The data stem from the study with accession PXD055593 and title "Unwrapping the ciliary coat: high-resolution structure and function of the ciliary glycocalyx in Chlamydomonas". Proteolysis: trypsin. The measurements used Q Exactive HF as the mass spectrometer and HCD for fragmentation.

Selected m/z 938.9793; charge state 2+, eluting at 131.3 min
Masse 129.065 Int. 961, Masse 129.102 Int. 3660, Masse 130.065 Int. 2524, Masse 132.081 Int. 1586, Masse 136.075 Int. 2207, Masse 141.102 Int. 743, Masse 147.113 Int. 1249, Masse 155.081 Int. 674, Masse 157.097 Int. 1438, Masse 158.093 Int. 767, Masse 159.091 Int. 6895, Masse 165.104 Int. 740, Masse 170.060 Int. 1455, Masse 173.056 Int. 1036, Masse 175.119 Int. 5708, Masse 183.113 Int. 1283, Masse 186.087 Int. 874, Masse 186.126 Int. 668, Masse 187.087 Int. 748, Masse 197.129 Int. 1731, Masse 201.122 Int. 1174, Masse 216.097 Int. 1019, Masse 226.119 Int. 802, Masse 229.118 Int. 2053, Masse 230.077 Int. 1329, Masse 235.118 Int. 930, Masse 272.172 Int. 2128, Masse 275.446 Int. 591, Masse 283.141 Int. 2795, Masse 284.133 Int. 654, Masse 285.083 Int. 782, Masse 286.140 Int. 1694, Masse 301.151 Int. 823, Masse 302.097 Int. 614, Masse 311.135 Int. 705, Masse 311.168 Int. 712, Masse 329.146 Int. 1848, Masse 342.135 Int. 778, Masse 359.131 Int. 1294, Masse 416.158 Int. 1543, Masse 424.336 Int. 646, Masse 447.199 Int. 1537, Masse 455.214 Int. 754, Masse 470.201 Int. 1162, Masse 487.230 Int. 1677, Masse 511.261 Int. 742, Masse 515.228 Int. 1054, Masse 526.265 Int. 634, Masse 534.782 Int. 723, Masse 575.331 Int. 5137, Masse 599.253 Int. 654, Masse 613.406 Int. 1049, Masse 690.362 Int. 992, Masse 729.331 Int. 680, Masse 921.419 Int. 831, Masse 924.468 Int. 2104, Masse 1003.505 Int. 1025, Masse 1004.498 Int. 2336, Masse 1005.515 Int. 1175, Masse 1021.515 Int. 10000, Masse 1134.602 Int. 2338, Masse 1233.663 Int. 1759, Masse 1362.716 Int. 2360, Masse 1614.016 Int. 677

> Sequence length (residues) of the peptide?
Length: 16 residues.

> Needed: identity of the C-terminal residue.
Arginine (R).

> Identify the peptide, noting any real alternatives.
WGDGVEVLPPHDTWLR
Confidence: near certain, 99%

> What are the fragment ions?
1021.515,y8
159.091,immonium W
175.119,y1
575.331,y4
129.102,int(GV-28)
1362.716,y11
1134.602,y9
1004.498,y8-17
924.468,y7
229.118,int(VE)
329.146,int(GDGV)
1233.663,y10
286.140,int(GVE)
487.230,a5
416.158,b4
447.199,int(PPHD)
157.097,int(GV)
230.077,int(GDG)
359.131,b3
201.122,int(VE-28)
515.228,b5
173.056,int(GD)
1003.505,y8-18
690.362,y5
235.118,int(PH)
158.093,y1-17
511.261,y8(2+)